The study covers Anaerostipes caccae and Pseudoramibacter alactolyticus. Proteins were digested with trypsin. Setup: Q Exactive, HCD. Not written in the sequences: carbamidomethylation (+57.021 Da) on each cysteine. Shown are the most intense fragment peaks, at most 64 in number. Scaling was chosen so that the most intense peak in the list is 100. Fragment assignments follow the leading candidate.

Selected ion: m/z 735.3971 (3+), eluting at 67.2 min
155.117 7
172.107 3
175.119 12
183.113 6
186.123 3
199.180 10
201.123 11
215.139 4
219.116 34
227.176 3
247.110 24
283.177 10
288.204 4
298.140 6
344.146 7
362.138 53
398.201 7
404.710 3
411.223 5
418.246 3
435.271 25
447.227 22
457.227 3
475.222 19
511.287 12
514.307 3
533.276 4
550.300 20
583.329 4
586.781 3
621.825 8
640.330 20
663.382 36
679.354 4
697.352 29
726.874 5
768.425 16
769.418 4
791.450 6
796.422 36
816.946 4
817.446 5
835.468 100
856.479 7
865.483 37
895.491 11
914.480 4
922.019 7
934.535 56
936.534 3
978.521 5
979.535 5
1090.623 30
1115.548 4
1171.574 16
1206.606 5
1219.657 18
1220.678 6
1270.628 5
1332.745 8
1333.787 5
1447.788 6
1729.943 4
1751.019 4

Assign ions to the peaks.
175.119 y1 +R; 288.204 y2 +L; 435.271 y3 +F; 550.300 y4 +D; 663.382 y5 +I; 835.468 y7 +TA; 934.535 y8 +V; 1090.623 y10 +GV; 1219.657 y11 +E; 1332.745 y12 +L; 1447.788 y13 +D; 816.946 y15²⁺ +GK; 1729.943 y16 +P; 865.483 y16²⁺; 922.019 y17²⁺ +I; 979.535 y18²⁺ +D; 247.110 b2 +M[Oxidation]V; 362.138 b3 +D; 475.222 b4 +I; 1171.574 b11; 1270.628 b12 +V; 533.276 y4-NH3; 817.446 y7-H2O; 856.479 y16-H2O²⁺; 183.113 b2-CH4SO; 298.140 b3-CH4SO; 411.223 b4-CH4SO; 726.874 b14-H2O²⁺; 219.116 a2; 447.227 a4; 186.123 GK internal; 201.123 VT internal; 283.177 PGK internal; 398.201 PGKD internal; 511.287 PGKDL internal; 640.330 PGKDLE internal

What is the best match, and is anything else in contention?
M[Oxidation]VDIPGKDLEGVVTAIDFLR (secure, 99%)